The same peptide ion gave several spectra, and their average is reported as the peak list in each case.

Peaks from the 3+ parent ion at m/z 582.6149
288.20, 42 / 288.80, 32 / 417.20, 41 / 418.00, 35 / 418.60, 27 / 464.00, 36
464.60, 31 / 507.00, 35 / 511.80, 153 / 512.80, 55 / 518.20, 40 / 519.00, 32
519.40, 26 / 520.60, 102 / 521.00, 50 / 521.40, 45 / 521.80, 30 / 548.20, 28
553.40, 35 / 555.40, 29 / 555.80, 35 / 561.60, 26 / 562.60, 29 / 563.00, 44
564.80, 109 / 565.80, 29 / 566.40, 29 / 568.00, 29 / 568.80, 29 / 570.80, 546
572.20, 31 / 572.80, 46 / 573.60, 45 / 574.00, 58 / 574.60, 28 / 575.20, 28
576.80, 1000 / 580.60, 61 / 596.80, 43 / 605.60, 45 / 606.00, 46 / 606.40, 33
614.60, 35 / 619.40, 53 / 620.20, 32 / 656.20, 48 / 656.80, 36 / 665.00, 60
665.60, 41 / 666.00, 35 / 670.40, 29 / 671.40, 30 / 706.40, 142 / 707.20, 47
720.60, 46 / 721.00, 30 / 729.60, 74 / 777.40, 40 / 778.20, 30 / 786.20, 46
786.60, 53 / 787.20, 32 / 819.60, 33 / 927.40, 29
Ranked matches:
* HNDLDSSGTISTTELR 90%
Bonds covered: 6 of 15
Annotated peaks: [(288.20, "y(2)"), (417.20, "y(3)"), (511.80, "b(10)-H2O²⁺"), (518.20, "y(4)"), (520.60, "b(10)²⁺"), (619.40, "y(5)"), (706.40, "y(6)"), (819.60, "y(7)"), (927.40, "b(9)")]

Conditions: The sample originates from Danio rerio. Fragmentation = CID. Fragment masses are of low resolution, good to about 0.5 m/z.